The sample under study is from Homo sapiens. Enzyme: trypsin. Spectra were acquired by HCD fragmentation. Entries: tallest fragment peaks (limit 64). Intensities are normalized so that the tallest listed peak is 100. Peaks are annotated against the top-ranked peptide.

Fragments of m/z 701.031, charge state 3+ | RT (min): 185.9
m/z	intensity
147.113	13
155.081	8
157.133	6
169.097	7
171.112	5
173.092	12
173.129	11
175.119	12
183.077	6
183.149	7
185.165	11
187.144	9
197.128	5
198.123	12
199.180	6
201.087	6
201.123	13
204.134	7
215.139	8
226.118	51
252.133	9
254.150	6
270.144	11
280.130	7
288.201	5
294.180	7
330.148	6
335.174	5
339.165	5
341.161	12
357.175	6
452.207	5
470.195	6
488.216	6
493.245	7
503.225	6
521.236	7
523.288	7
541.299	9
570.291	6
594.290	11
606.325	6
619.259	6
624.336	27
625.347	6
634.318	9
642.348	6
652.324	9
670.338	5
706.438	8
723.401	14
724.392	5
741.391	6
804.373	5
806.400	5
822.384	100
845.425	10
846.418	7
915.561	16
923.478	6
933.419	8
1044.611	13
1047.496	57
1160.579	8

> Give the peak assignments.
147.11 y1, 204.13 y2, 335.17 y3, 493.25 y5, 594.29 y6, 822.38 y8, 1047.50 y10, 1160.58 y11, 201.09 b2, 670.34 b7, 804.37 y8-H2O, 933.42 y9-NH3, 183.08 b2-H2O, 280.13 b3-H2O, 652.32 b7-H2O, 923.48 b10-H2O, 173.09 a2, 270.14 a3, 642.35 a7, 169.10 internal AP, 173.13 internal SI-CO, 198.12 internal PQ-CO, 201.12 internal SI, 226.12 internal PQ, 330.15 internal PMT, 357.18 internal PATS, 488.22 internal PMTSA, 541.30 internal PATSIA, 619.26 internal PMTSAM

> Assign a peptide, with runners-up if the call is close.
1. EAPATSIATVLPQPMTSAMGK [0.99]

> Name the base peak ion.
Peak at m/z 822.384, assigned y8: the last 8 residues (PMTSAMGK), charge 1+.